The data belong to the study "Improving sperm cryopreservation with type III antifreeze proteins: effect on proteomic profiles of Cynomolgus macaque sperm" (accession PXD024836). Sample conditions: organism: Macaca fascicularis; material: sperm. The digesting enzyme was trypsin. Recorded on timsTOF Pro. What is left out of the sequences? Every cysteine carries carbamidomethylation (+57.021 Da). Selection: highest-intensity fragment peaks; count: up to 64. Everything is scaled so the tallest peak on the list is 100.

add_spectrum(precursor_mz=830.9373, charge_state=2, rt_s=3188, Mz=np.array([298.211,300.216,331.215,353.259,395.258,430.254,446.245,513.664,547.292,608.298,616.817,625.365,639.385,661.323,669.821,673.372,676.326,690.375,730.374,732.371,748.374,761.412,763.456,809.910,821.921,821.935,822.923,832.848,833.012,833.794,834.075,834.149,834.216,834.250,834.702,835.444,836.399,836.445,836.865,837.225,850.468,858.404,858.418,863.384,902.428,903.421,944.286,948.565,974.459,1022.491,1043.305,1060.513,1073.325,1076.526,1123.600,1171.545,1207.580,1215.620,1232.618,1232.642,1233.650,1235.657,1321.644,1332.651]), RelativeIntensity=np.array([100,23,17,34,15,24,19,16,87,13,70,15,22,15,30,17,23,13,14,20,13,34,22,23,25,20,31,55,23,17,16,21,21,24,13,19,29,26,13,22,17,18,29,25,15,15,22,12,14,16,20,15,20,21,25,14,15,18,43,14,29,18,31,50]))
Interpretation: IALMPLFQAETDRR, 99%
Mods: none; Precursor mass error: -10.0 ppm; Share of listed intensity explained: 29%; Cleavages seen: 7 of 13; Observed mass: 1659.860 Da; Stretches of unproven order: I1-L3, P5-L6, F7-A9
Explained peaks: 331.22: y2 | 446.25: y3 | 547.29: y4 | 676.33: y5 | 1022.49: y8 | 1232.64: y10 | 616.82: y10++ | 298.21: b3 | 639.39: b6 | 858.40: y7-NH3 | 1215.62: y10-NH3 | 608.30: y10-NH3++ | 730.37: y12-NH3++ | 821.94: parent-H2O++